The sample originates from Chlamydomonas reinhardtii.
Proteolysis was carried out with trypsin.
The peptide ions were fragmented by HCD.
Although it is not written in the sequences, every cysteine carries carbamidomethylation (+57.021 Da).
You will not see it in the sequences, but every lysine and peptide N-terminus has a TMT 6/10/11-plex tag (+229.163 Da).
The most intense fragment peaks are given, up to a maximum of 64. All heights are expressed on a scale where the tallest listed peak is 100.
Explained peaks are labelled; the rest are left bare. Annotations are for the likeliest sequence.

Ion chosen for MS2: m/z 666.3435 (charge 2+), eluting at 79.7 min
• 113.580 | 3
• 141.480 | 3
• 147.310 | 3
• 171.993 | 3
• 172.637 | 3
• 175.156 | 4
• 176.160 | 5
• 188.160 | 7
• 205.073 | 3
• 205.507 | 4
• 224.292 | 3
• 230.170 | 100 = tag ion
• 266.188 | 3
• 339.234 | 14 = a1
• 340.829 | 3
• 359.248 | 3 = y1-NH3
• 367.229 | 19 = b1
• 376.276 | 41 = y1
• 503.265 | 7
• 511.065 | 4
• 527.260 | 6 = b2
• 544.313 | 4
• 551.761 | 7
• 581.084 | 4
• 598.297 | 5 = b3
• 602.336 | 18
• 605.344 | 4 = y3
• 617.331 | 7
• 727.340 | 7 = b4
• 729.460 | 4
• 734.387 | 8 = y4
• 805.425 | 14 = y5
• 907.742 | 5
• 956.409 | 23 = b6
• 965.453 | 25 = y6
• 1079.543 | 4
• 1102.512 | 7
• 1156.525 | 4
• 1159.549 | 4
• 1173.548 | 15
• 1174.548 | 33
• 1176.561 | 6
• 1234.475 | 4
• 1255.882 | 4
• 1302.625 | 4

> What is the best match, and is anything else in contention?
HCAENDK - 99%

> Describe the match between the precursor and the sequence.
Calc. m/z 666.3425, error +1.4 ppm.

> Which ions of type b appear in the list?
b1, b2, b3, b4 and b6.